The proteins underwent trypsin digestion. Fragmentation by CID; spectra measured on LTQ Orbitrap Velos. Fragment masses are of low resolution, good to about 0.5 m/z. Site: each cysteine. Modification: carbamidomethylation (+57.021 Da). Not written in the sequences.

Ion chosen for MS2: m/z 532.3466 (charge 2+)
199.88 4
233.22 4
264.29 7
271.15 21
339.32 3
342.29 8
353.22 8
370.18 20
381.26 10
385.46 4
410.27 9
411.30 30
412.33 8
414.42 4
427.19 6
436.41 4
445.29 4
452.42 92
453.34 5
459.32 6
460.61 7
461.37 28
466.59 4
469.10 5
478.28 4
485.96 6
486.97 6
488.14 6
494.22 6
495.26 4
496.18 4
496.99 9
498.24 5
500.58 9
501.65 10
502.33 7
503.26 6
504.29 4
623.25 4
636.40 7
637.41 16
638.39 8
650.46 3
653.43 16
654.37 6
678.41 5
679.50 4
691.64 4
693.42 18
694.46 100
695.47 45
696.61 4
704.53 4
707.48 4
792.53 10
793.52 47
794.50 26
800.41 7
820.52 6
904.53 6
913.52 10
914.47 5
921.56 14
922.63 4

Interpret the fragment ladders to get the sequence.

The neutral mass of the precursor (m/z 532.3466, 2+) is 1062.679 Da.

y series, reading in from the C-terminus, initial value water plus a proton (19.018):
y2 264.29: +245.27 = a gap that could be M + N
y3 411.30: +147.01 = F
y5 637.41: +226.11 = a gap that could be E + P, or L/I + L/I
y6 694.46: +57.05 = G
y7 793.52: +99.06 = V
y8 921.56: +128.04 = K/Q
MH+ - last y ion: 142.13 = tentatively A + A

Series: b; read from: N-terminus; start: a proton (1.007):
b? 271.15: +270.14 = a gap that could be N + R
b? 370.18: +99.03 = V
b? 427.19: +57.01 = G
b? 653.43: +226.24 = a gap that could be E + P, or L/I + L/I
b? 800.41: +146.98 = F
b? 913.52: +113.11 = L/I
MH+ less water exceeds the last b ion by 132.16, corresponding to a gap that this step does not resolve

Putting the steps together: <gap 142.13>(K/Q)VG<gap 226.24>FL<gap 132.16>. This is not a full sequence. Any L could be I.

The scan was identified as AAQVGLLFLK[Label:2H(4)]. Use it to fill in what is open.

AA weighs 142.074, for the gap of 142.13.
LL weighs 226.168, for the gap of 226.24.
K[Label:2H(4)] weighs 132.120, for the gap of 132.16.
The peptide's calculated mass is 1062.674 Da.

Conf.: high, 99%
Assigned peaks: 264.29 (y2), 271.15 (b3), 353.22 (b4-NH3), 370.18 (b4), 410.27 (b5-NH3), 411.30 (y3), 412.33 (y3 M+1), 427.19 (b5), 461.37 (y8^2+), 496.99 (y9^2+), 636.40 (b7-NH3), 637.41 (y5), 638.39 (y5 M+1), 653.43 (b7), 654.37 (b7 M+1), 694.46 (y6), 695.47 (y6 M+1), 793.52 (y7), 794.50 (y7 M+1), 800.41 (b8), 904.53 (y8-NH3), 913.52 (b9), 914.47 (b9 M+1), 921.56 (y8), 922.63 (y8 M+1)